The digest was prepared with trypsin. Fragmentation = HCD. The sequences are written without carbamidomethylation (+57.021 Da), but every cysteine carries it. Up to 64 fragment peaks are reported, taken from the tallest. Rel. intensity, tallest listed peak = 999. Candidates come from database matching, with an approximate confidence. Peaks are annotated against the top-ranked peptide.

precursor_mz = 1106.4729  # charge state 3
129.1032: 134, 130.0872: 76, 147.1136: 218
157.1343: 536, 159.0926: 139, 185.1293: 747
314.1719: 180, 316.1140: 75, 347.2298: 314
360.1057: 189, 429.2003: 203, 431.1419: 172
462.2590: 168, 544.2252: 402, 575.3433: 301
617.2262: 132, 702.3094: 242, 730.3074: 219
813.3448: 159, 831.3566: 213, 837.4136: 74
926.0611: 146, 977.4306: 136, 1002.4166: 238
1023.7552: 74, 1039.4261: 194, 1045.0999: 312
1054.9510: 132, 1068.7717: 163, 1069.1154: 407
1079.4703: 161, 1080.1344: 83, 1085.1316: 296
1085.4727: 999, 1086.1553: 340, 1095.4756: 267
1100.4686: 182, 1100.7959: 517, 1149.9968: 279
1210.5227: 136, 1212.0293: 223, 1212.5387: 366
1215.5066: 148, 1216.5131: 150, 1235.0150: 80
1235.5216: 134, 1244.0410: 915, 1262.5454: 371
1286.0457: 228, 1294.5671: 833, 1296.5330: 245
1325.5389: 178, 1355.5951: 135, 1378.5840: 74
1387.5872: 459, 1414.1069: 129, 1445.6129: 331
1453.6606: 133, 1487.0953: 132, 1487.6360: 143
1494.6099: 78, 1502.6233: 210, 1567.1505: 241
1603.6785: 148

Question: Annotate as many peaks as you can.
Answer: 147.1136 is y1 +K, 347.2298 is y3 +TV, 462.2590 is y4 +D, 575.3433 is y5 +I, 837.4136 is y7 +M(ox)D, 1095.4756 is y9 +EE, 1210.5227 is y10 +D, 1325.5389 is y11 +D, 1453.6606 is y12 +K, 977.4306 is y16^2, 1085.4727 is y18^2 +SE, 1149.9968 is y19^2 +E, 1215.5066 is y20^2 +M, 1244.0410 is y21^2 +G, 1294.5671 is y22^2 +T, 1387.5872 is y23^2 +W, 1502.6233 is y25^2 +DD, 1567.1505 is y26^2 +E, 1045.0999 is y26^3, 1068.7717 is y27^3 +A, 185.1293 is b2 +LA, 314.1719 is b3 +E, 429.2003 is b4 +D, 544.2252 is b5 +D, 730.3074 is b6 +W, 831.3566 is b7 +T, 129.1032 is y1-H2O, 130.0872 is y1-NH3, 1212.0293 is y21-CH4SO^2, 1235.0150 is y21-H2O^2, 1235.5216 is y21-NH3^2, 1286.0457 is y22-NH3^2, 1355.5951 is y23-CH4SO^2, 1378.5840 is y23-H2O^2, 813.3448 is b7-H2O, 157.1343 is a2, 702.3094 is a6, 1085.1316 is p-CH4SO^3, 1100.4686 is p-H2O^3, 1100.7959 is p-NH3^3, 316.1140 is int(AED), 360.1057 is int(EDD), 431.1419 is int(AEDD), 159.0926 is imm W, 1069.1154 is y27^3 13C, 1212.5387 is y21-CH4SO^2 13C

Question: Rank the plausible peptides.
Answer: LAEDDWTGMESEEENKKDDEEM(ox)DIDTVK (confidence 0.99)